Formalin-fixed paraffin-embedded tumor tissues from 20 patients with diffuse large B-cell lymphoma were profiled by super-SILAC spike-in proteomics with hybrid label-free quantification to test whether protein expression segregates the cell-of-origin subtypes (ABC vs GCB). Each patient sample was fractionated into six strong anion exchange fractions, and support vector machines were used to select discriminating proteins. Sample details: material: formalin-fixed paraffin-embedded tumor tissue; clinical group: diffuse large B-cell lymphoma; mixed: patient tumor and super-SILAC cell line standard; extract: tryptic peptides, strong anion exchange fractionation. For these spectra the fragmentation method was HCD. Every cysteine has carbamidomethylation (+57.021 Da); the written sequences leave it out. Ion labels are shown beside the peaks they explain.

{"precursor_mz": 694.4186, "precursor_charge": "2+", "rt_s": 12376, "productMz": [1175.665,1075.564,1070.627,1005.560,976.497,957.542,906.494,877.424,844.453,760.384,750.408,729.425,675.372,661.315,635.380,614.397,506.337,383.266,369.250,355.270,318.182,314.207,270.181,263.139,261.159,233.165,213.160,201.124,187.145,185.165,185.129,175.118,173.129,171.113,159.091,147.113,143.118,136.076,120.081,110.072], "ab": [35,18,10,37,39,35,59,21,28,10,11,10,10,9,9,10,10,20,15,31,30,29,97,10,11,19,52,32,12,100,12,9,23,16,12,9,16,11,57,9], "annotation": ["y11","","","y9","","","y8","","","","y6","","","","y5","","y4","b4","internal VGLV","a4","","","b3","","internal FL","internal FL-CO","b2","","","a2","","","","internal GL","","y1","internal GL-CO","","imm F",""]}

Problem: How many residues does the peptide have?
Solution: 13 residues long.

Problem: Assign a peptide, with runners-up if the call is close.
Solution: IVGLVGVDQ(deam)FLVK
Confidence: 0.99
Also possible: none found

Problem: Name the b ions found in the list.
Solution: b2, b3 and b4.

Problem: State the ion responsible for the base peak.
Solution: m/z 185.165 is labelled a2, which refers to the first 2 residues (IV), charge 1+, minus CO.

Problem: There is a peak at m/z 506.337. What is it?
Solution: Ion y4 is the peak at m/z 506.337: the last 4 residues (FLVK), charge 1+.